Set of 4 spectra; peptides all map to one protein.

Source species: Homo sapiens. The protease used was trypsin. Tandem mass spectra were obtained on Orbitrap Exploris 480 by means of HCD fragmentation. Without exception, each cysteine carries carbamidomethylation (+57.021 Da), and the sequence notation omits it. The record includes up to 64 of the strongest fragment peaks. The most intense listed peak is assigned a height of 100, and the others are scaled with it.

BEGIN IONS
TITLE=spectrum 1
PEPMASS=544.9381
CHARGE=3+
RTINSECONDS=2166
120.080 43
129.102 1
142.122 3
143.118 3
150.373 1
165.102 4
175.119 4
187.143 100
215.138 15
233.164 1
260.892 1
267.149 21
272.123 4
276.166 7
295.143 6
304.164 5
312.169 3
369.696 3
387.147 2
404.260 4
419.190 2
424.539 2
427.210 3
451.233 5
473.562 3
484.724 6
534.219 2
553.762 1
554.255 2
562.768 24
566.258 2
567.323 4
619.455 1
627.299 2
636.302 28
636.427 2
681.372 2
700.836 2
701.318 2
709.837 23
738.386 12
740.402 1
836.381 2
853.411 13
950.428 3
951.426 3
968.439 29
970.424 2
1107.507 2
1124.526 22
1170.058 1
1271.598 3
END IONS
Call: TIFFK(+27.99)DDGNYKTR
Confidence: 90%
Matched peaks: 120.08 [Imm-F]; 175.12 [y1+]; 187.14 [a2+]; 215.14 [b2+]; 267.15 [internal FF-CO]; 272.12 [internal K(+27.99)D]; 276.17 [y2+]; 295.14 [internal FF]; 304.16 [internal FK(+27.99)]; 369.70 [y6++]; 387.15 [internal K(+27.99)DD]; 404.26 [y3+]; 419.19 [internal FK(+27.99)D]; 424.54 [y10+++]; 427.21 [y7++]; 451.23 [internal FFK(+27.99)]; 473.56 [y11+++]; 484.72 [y8++]; 534.22 [internal FK(+27.99)DD]; 553.76 [y9-H2O++]; 554.26 [y9-NH3++]; 562.77 [y9++]; 566.26 [internal FFK(+27.99)D]; 567.32 [y4+]; 627.30 [y10-H2O++]; 636.30 [y10++]; 681.37 [y5+]; 700.84 [y11-H2O++]; 701.32 [y11-NH3++]; 709.84 [y11++]; 738.39 [y6+]; 836.38 [y7-NH3+]; 853.41 [y7+]; 950.43 [y8-H2O+]; 951.43 [y8-H2O+ 13C]; 968.44 [y8+]; 1107.51 [y9-NH3+]; 1124.53 [y9+]; 1271.60 [y10+]

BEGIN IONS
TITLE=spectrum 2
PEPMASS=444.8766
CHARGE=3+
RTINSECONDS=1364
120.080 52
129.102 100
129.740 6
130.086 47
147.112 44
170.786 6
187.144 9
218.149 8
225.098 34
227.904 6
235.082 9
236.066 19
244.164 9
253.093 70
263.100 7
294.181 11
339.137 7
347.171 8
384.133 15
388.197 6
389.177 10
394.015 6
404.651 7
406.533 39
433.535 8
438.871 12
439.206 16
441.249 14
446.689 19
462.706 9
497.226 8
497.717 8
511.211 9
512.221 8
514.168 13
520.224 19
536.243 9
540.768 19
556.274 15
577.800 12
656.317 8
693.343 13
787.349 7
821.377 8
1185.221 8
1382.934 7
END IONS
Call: DHMKQHDFFK
Confidence: 99%
Matched peaks: 120.08 [Imm-F]; 129.10 [y1-H2O+]; 130.09 [y1-NH3+]; 147.11 [y1+]; 225.10 [a2+]; 235.08 [b2-H2O+]; 253.09 [b2+]; 263.10 [internal DF]; 294.18 [y2+]; 347.17 [y5++]; 384.13 [b3+]; 389.18 [b6++]; 406.53 [y9+++]; 438.87 [parent-H2O+++]; 439.21 [parent-H2O+++ 13C]; 441.25 [y3+]; 446.69 [b7++]; 520.22 [b8++]; 540.77 [y8++]; 556.27 [y4+]

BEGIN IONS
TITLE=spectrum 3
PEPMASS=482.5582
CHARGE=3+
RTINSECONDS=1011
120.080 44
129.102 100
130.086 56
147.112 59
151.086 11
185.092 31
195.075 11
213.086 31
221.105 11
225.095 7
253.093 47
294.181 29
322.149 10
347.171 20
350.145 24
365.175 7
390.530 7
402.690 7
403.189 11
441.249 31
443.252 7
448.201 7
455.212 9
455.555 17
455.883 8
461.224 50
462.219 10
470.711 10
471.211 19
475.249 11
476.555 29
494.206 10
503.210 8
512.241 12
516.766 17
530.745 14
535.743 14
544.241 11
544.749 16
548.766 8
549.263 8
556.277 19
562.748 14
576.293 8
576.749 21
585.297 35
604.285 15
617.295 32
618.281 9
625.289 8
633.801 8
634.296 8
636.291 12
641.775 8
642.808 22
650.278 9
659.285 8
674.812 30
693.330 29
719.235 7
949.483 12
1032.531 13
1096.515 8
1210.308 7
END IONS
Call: PDHM(+15.99)KQHDFFK
Confidence: 99%
Matched peaks: 120.08 [Imm-F]; 129.10 [y1-H2O+]; 130.09 [y1-NH3+]; 147.11 [y1+]; 185.09 [a2+]; 195.08 [b2-H2O+]; 213.09 [b2+]; 253.09 [internal DH]; 294.18 [y2+]; 322.15 [a3+]; 347.17 [y5++]; 350.15 [b3+]; 402.69 [y6-NH3++]; 441.25 [y3+]; 461.22 [parent-CH4SO+++]; 475.25 [y7++]; 476.56 [parent-H2O+++]; 494.21 [b8-H2O++]; 503.21 [b8++]; 516.77 [y8-CH4SO++]; 548.77 [y8++]; 549.26 [y8++ 13C]; 556.28 [y4+]; 576.75 [b9++]; 585.30 [y9-CH4SO++]; 617.30 [y9++]; 641.78 [b10-NH3++]; 642.81 [y10-CH4SO++]; 650.28 [b10++]; 674.81 [y10++]; 693.33 [y5+]; 949.48 [y7+]; 1032.53 [y8-CH4SO+]; 1096.52 [y8+]

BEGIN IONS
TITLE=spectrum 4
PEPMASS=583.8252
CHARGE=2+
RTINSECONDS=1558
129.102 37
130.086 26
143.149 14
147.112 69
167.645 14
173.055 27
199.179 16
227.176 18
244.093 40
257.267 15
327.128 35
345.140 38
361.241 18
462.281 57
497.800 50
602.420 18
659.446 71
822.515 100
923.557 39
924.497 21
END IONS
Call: GDATYGKLTLK
Confidence: 99%
Matched peaks: 129.10 [y1-H2O+]; 130.09 [y1-NH3+]; 147.11 [y1+]; 173.06 [b2+]; 244.09 [b3+]; 327.13 [b4-H2O+]; 345.14 [b4+]; 361.24 [y3+]; 462.28 [y8++]; 497.80 [y9++]; 602.42 [y5+]; 659.45 [y6+]; 822.52 [y7+]; 923.56 [y8+]

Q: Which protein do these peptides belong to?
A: Green fluorescent protein (GFP, P42212, Aequorea victoria).

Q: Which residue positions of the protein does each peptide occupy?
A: GDATYGKLTLK (35-45), PDHMKQHDFFK (75-85), DHMKQHDFFK (76-85), TIFFKDDGNYKTR (97-109).

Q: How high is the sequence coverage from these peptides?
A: 15% (35 of 238 residues).